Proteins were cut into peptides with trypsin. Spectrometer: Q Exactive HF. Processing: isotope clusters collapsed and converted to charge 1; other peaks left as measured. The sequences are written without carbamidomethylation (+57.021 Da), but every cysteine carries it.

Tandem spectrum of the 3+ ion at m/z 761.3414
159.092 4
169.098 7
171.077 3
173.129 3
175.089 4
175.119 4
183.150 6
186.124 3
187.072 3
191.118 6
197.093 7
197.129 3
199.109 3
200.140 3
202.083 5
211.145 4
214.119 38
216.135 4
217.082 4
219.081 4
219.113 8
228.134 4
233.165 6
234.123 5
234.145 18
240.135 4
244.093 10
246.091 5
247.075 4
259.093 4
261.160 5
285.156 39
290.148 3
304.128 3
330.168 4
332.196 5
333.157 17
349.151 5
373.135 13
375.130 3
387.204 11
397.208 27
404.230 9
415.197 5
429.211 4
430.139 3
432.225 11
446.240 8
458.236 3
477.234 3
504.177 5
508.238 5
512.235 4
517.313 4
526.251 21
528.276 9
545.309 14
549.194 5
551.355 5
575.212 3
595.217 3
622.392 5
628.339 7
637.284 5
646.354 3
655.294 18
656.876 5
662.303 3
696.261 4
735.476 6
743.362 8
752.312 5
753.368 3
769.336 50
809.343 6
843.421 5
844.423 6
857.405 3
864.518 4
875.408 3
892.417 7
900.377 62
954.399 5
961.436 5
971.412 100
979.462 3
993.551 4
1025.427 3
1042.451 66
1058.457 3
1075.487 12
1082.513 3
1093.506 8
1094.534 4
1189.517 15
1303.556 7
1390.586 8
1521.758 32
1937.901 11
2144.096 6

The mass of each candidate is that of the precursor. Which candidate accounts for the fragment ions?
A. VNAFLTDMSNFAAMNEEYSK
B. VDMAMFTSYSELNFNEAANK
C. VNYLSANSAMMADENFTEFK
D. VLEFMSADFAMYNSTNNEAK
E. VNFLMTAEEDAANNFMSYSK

A; VNAFLTDMSNFAAMNEEYSK. For the b and y ions, the match counts are 20 for A, 2 for B, 1 for C, 0 for D and 5 for E.

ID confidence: very strong
Assigned peaks: {"y2+": 234.145, "y3+": 397.208, "y3++": 199.109, "y4+": 526.251, "y5+": 655.294, "y6+": 769.336, "y7+": 900.377, "y8+": 971.412, "y9+": 1042.451, "y10+": 1189.517, "y11+": 1303.556, "y12+": 1390.586, "b2+": 214.119, "b3+": 285.156, "b4+": 432.225, "b5+": 545.309, "b6+": 646.354, "b8+": 892.417, "b9+": 979.462, "b10+": 1093.506, "y2-H2O+": 216.135, "y4-H2O+": 508.238, "y5-H2O+": 637.284, "y6-NH3+": 752.312, "y8-NH3+": 954.399, "y9-NH3+": 1025.427, "b2-NH3+": 197.093, "b4-NH3+": 415.197, "b5-NH3+": 528.276, "b6-H2O+": 628.339, "b8-NH3+": 875.408, "b9-H2O+": 961.436, "b10-H2O+": 1075.487, "a2+": 186.124, "a4+": 404.230, "a5+": 517.313, "int(AF-CO)": 191.118, "int(SN)": 202.083, "int(TD)": 217.082, "int(MS)": 219.081, "int(AF)": 219.113, "int(FL-CO)": 233.165, "int(NE)": 244.093, "int(MN)": 246.091, "int(DM)": 247.075, "int(EE)": 259.093, "int(FL)": 261.160, "int(FAA)": 290.148, "int(LTD)": 330.168, "int(AFL)": 332.196, "int(NAF)": 333.157, "int(SNF)": 349.151, "int(NEE)": 373.135, "int(MNE)": 375.130, "int(NAFL)": 446.240, "int(FLTD)": 477.234, "int(MNEE)": 504.177}